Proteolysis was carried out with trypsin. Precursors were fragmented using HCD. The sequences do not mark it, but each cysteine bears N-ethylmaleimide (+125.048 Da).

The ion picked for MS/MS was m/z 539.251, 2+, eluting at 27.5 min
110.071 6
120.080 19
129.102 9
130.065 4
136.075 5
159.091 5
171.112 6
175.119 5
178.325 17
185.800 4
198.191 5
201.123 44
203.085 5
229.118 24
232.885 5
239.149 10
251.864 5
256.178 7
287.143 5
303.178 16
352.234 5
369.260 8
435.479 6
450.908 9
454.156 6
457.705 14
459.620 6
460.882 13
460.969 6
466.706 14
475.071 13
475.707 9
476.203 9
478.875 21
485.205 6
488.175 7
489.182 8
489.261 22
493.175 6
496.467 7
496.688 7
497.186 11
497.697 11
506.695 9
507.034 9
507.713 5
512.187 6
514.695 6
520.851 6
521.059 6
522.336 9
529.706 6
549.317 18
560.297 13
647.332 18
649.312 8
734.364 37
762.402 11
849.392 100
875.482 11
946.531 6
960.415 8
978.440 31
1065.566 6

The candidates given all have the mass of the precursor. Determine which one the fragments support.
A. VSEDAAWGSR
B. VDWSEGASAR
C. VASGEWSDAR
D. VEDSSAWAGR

Answer: D

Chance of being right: 0.99
Fragment ions: 159.091: immonium W, 175.119: y1, 201.123: a2, 229.118: b2, 303.178: y3, 489.261: y4, 560.297: y5, 647.332: y6, 734.364: y7, 849.392: y8, 960.415: y9-H2O, 978.440: y9